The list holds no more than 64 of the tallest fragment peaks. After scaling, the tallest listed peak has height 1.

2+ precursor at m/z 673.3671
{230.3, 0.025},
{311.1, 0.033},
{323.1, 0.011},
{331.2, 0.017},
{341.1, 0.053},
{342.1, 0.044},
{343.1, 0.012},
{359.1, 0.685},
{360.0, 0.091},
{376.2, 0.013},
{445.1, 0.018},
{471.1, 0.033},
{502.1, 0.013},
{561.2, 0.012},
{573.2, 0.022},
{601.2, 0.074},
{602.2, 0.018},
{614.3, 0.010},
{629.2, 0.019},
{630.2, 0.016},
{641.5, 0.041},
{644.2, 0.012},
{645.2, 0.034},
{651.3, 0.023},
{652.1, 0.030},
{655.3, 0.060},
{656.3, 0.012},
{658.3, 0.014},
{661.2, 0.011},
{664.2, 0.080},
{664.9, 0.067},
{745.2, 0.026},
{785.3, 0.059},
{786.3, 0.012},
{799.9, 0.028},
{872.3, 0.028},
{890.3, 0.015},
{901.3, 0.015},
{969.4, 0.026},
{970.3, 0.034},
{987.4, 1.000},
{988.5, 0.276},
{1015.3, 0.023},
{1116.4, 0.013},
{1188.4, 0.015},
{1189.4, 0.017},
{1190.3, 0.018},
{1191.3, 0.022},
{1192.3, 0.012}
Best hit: (tmt)-TNGVAISDPSR, probability 99%
Modifications: a TMT 6/10/11-plex tag on the N-terminus; Molecular formula: C53[13C]4H97N16[15N]O20; Mass error: -0.3 ppm; Explained intensity: 79%; Protein: Inactive tyrosine-protein kinase PRAG1 (PRAG1, Q86YV5); Location: 601-611; Species: Homo sapiens; Residues the ladder does not order: N2-V4, A5-I6, P9-R11
Assignments: 341.1 is y(3)-H2O, 359.1 is y(3), 360.0 is y(3) iso1, 573.2 is a(4), 601.2 is b(4), 602.2 is b(4) iso1, 655.3 is b(5)-NH3, 664.2 is p-H2O++, 745.2 is y(7), 785.3 is b(6), 786.3 is b(6) iso1, 872.3 is b(7), 969.4 is b(8)-H2O, 970.3 is b(8)-NH3, 987.4 is b(8), 988.5 is b(8) iso1, 1015.3 is y(10)

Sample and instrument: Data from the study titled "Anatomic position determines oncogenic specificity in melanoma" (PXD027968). Taxon: Homo sapiens. Sample details: strain: WM3918; material: melanoma cells; genotype: CRKL overexpression; extract: anti-V5 immunoprecipitation; multiplexed groups: V5-tagged CRKL bait (6 replicates) and untagged CRKL control (5 replicates). Proteolytic enzyme: trypsin. How were the spectra acquired? On Orbitrap Fusion Lumos, using CID. Fragment tolerance: 0.5 m/z.